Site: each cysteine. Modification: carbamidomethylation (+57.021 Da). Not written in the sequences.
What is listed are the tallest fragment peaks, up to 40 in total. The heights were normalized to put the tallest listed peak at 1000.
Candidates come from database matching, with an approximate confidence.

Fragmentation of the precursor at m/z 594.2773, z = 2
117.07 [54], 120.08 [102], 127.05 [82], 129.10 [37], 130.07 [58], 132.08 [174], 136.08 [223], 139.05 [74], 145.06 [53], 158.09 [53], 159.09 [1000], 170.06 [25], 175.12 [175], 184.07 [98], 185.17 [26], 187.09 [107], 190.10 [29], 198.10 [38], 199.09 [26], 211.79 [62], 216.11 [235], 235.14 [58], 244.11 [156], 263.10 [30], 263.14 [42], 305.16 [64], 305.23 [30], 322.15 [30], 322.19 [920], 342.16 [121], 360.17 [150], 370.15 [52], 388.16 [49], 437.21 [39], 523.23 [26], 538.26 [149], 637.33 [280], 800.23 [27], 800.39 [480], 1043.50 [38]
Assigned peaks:
- y(1), 175.12
- y(2), 322.19
- y(3), 437.21
- y(4), 538.26
- y(5), 637.33
- y(6), 800.39
- y(8), 1043.50
- b(2), 145.06
- b(4), 388.16
- y(1)-NH3, 158.09
- y(2)-NH3, 305.16
- b(2)-H2O, 127.05
- b(3)-H2O, 184.07
- b(4)-H2O, 370.15
- a(2), 117.07
- a(4), 360.17
- int. GW-CO, 216.11
- int. YV-CO, 235.14
- int. GW, 244.11
- int. DF, 263.10
- int. YV, 263.14
- immonium F, 120.08
- immonium Y, 136.08
- immonium W, 159.09
Sequence: GSGWYVTDFR [secure]
Calculated mass: 1186.5407 Da; Precursor error: -0.6 ppm; Explained intensity: 84%; Bonds covered: 7 of 9; Precursor neutral mass: 1186.540 Da; Order not fixed by the main ion series: G1-S2, G3-W4

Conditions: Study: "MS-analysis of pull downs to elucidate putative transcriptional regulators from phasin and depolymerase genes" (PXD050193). Sample: Cupriavidus necator H16. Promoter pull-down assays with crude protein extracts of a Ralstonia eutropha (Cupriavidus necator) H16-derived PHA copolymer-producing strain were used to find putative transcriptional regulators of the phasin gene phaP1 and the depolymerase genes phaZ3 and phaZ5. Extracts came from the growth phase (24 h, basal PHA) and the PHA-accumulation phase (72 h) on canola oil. Sample conditions: strain: Re2058/pCB113 (derived from H16); material: promoter pull-down eluate from crude protein extract; medium: mineral salts medium with canola oil and urea; treatment: promoter DNA pull-down. Peptides were produced with trypsin as the protease. These spectra were measured on Q Exactive HF. The software merged each recognised isotope cluster into one peak at charge 1.